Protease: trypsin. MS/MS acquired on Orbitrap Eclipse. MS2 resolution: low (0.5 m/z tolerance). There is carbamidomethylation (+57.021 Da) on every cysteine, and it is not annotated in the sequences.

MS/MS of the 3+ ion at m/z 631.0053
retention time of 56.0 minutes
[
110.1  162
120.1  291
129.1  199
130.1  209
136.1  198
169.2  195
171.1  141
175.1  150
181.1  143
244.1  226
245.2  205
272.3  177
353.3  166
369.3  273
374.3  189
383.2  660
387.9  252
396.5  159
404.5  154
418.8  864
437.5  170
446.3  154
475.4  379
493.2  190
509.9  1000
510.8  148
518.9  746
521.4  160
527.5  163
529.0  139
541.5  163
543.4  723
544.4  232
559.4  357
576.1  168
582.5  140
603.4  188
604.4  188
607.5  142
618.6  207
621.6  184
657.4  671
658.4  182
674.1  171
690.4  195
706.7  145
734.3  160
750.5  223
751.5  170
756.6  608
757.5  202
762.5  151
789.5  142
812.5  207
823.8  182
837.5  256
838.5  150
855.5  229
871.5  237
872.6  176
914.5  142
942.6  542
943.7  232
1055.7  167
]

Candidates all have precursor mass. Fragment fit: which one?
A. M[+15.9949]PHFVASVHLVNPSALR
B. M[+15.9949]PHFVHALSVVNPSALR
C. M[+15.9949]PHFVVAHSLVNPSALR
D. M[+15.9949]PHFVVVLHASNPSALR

Option B, M[+15.9949]PHFVHALSVVNPSALR.

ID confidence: 98%
Marked peaks: 175.1 [y1], 446.3 [y4], 543.4 [y5], 272.3 [y5++], 657.4 [y6], 756.6 [y7], 855.5 [y8], 942.6 [y9], 1055.7 [y10], 383.2 [b6++], 418.8 [b7++], 475.4 [b8++], 518.9 [b9++], 509.9 [b9-H2O++], 559.4 [b10-H2O++], 110.1 [imm(H)], 120.1 [imm(F)], 544.4 [y5 M+1], 658.4 [y6 M+1], 757.5 [y7 M+1], 943.7 [y9 M+1]